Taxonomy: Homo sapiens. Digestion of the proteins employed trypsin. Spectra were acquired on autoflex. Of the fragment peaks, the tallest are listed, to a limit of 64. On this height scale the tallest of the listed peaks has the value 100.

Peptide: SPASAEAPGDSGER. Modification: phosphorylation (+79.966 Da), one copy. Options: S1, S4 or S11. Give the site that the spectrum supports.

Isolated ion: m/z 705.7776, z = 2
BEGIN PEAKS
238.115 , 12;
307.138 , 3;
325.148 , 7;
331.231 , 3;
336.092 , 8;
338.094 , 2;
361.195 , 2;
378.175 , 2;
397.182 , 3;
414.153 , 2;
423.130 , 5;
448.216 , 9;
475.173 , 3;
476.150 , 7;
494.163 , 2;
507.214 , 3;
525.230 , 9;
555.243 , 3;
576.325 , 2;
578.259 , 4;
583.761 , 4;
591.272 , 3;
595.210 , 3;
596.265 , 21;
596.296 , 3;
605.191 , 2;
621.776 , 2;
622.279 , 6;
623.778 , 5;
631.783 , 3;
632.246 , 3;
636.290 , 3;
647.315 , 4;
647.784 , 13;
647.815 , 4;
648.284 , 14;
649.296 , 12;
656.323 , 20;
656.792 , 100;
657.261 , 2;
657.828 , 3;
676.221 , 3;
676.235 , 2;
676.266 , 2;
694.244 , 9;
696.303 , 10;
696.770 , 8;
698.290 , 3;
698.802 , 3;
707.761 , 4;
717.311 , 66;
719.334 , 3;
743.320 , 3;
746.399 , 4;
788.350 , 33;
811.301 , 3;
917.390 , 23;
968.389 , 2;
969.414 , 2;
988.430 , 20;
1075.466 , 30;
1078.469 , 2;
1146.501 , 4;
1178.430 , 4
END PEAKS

Localization to S1 is in line with b3 at 336.092, y13²⁺ at 622.279 and y11 at 1075.466; localization to S4 is not. ion(s): y7 at 717.311, y8 at 788.350 and y11 at 1075.466 | fits: S1 | does not fit: S11. The site of modification is S1; the peptide is S(+79.97)PASAEAPGDSGER.

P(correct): 99%
Peaks accounted for:
b3-H3PO4: 238.115
b4-H3PO4: 325.148
b3: 336.092
b4: 423.130
y4: 448.216
b5-H2O: 476.150
b5: 494.163
b6-H3PO4: 525.230
b7-H3PO4: 596.265
b6-H2O: 605.191
y13²⁺: 622.279
parent-H3PO4²⁺: 656.792
b7-H2O: 676.235
b7: 694.244
parent-H2O²⁺: 696.770
y7: 717.311
y8: 788.350
y9: 917.390
y10: 988.430
y11: 1075.466
y12: 1146.501